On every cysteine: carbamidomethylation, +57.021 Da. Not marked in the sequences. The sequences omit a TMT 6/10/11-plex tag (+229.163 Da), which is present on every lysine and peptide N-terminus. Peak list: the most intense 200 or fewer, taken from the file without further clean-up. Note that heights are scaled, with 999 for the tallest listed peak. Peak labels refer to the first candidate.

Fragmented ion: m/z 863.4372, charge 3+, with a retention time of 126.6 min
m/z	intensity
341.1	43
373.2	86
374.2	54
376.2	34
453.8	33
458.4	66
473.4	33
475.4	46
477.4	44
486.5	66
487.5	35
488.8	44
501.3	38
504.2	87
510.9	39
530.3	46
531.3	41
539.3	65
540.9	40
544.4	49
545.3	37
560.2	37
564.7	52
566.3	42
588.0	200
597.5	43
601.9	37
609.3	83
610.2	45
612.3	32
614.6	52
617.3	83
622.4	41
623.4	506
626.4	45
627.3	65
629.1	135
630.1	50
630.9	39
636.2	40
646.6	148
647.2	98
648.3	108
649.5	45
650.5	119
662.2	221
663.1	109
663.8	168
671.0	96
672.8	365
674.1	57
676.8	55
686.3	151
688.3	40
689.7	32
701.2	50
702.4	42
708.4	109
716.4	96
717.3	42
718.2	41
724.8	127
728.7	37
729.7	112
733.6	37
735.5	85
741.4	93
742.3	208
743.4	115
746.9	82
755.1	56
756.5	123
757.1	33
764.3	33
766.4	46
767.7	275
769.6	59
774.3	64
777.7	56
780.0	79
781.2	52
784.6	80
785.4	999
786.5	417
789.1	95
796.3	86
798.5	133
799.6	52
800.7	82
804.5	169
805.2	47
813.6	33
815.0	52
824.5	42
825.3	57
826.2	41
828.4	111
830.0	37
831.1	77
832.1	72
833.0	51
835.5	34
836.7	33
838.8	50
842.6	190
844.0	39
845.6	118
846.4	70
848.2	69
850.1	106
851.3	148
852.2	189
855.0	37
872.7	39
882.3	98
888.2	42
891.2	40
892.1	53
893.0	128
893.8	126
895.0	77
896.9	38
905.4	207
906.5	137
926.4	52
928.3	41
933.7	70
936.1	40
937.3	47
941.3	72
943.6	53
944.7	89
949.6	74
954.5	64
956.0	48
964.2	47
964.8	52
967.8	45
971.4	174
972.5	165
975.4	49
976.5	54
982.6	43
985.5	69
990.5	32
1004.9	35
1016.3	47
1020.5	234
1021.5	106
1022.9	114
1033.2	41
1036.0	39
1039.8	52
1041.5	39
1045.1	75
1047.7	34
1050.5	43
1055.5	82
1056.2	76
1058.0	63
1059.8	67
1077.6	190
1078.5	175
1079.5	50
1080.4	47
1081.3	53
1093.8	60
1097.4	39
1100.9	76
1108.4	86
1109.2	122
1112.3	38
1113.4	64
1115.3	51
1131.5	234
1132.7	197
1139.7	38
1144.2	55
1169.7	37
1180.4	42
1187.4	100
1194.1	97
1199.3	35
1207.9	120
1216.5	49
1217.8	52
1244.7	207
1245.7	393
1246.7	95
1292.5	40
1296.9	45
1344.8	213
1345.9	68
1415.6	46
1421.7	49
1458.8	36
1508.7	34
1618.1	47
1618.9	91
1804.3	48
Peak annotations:
| m/z | ion |
|---|---|
| 560.2 | y4 |
| 617.3 | y5 |
| 688.3 | y6 |
| 785.4 | y7 |
| 971.4 | y8 |
| 1131.5 | y9 |
| 1244.7 | y10 |
| 708.4 | y12++ |
| 756.5 | y13++ |
| 842.6 | y15++ |
| 530.3 | b3 |
| 629.1 | b4 |
| 742.3 | b5 |
| 905.4 | b6 |
| 1020.5 | b7 |
| 1077.6 | b8 |
| 1245.7 | b10 |
| 1344.8 | b11 |
| 1207.9 | b20++ |
| 729.7 | b12++ or y19+++ |
| 630.1 | b4 isotope |
| 743.4 | b5 isotope |
| 786.5 | y7 isotope |
| 906.5 | b6 isotope |
| 1021.5 | b7 isotope |
| 1132.7 | y9 isotope |
| 1246.7 | b10 isotope |
| 1345.9 | b11 isotope |
Call: DGQVLYDGPAVLCWPAGTFHR 0.99
Mods: only the fixed ones | Calculated mass: 2587.2845 Da | Precursor mass error: +2.0 ppm | Matched intensity: 30% | Backbone bonds with an ion: 16 of 20 | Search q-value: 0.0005 | Protein: Uncharacterized protein (PAPYR_9314, A0ABQ8U8M2) | Protein positions: 128-148 | Observed mass: 2587.290 Da | Residues whose order the peaks leave open: D1-Q3, T18-H20

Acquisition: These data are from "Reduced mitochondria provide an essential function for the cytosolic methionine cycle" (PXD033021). Species of origin: Paratrimastix pyriformis. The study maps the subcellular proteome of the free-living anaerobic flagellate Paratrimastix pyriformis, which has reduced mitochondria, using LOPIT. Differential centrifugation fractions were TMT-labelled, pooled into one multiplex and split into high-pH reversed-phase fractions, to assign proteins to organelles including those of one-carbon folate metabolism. Experimental condition: material: cells; tmt channels: differential centrifugation subcellular fractions (LOPIT). Cleavage enzyme: trypsin. Acquisition details: instrument Orbitrap Fusion, fragmentation CID. Low-resolution MS/MS; allow 0.5 m/z on fragment masses.